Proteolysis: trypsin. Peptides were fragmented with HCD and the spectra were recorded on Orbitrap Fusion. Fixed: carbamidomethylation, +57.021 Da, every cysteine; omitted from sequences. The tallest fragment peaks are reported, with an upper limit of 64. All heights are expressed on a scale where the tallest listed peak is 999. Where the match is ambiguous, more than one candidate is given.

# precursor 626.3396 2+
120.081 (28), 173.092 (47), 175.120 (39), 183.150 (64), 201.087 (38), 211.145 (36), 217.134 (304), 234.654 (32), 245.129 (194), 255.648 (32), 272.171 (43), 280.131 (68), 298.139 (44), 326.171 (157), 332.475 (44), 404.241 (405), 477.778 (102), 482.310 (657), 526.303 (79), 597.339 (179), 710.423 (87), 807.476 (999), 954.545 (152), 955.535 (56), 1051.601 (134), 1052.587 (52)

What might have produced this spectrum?
EAPFPLDPIPR (0.99)

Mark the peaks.
y1 175.120; y2 272.171; y4 482.310; y5 597.339; y6 710.423; y7 807.476; y7^2 404.241; y8 954.545; y8^2 477.778; y9 1051.601; y9^2 526.303; b2 201.087; b3 298.139; b3-18 280.131; a2 173.092; int PL-28 183.150; int PL 211.145; int PF-28 217.134; int PF 245.129; int PLD 326.171; immonium F 120.081

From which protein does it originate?
Circularly permuted ATP-grasp type 2 domain-containing protein (FEAC_01590, A0A0D8FZ02), residues 68 to 78.

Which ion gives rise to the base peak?
m/z 807.476 is identified as y7, representing the last 7 residues (PLDPIPR), charge 1+.